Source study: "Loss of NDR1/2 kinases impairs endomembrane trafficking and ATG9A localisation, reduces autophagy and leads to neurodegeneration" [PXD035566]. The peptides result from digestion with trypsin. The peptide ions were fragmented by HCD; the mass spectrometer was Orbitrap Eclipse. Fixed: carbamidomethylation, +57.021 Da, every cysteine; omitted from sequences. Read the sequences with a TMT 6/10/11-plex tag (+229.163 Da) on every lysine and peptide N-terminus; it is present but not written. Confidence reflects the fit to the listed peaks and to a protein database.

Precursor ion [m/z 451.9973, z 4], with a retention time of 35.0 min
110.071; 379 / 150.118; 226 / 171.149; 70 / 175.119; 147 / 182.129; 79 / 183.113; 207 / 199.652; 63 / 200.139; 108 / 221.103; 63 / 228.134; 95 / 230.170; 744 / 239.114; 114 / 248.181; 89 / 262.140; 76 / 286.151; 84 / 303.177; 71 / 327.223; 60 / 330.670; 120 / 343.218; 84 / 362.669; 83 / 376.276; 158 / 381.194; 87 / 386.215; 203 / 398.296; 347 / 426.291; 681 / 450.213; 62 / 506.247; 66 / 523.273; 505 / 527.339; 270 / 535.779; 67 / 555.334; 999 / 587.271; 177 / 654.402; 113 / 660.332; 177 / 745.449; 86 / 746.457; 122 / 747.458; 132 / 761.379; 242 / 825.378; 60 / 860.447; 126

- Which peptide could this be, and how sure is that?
  PVEVQVVTHHM[Oxidation]QR [0.99]

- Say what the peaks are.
  555.33 = b3; 230.17 = cleaved tag; 426.29 = b2; 523.27 = y4-CH4SO; 110.07 = immonium H; 398.30 = a2; 527.34 = a3; 761.38 = y6-CH4SO; 386.22 = y3-CH4SO; 660.33 = y5-CH4SO; 587.27 = y4; 175.12 = y1; 860.45 = y7-CH4SO; 330.67 = y5-CH4SO²⁺; 239.11 = internal TH; 654.40 = b4; 200.14 = internal VQ-CO; 228.13 = internal VQ; 286.15 = y2-NH3; 362.67 = y5²⁺; 303.18 = y2; 221.10 = internal TH-H2O; 450.21 = y3; 825.38 = y6; 327.22 = b1

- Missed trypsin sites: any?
  None.